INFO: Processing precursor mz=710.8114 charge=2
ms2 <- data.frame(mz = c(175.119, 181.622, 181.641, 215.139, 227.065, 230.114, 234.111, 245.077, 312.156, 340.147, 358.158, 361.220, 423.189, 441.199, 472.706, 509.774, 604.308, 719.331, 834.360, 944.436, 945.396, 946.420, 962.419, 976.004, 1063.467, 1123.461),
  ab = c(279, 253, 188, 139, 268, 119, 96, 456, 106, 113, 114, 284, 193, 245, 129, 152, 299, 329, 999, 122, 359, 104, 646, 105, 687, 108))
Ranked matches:
1. EDLTQDDQDSVR 99%
Modifications: none
Chemical formula: C55H89N17O27
Calculated monoisotopic mass: 1419.6114 Da
Bonds covered: 8 of 11
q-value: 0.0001
Measured neutral mass: 1419.608 Da
Order taken from the database: E1-D2, Q8-D9, S10-V11
Explained peaks:
  175.119 y1
  215.139 int(LT)
  227.065 b2-H2O
  230.114 int(TQ)
  245.077 b2
  340.147 b3-H2O
  358.158 b3
  361.220 y3
  441.199 b4-H2O
  472.706 y8-H2O 2+
  604.308 y5
  719.331 y6
  834.360 y7
  962.419 y8
  1063.467 y9

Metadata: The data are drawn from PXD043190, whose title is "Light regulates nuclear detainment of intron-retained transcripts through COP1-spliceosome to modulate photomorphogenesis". Source species: Arabidopsis thaliana. Experimental condition: genotype: DCS1 overexpression (YFP tag); treatment: immunoprecipitation bait DCS1 (YFP tag). Digested with trypsin. Fragmentation: HCD; instrument: Orbitrap Fusion.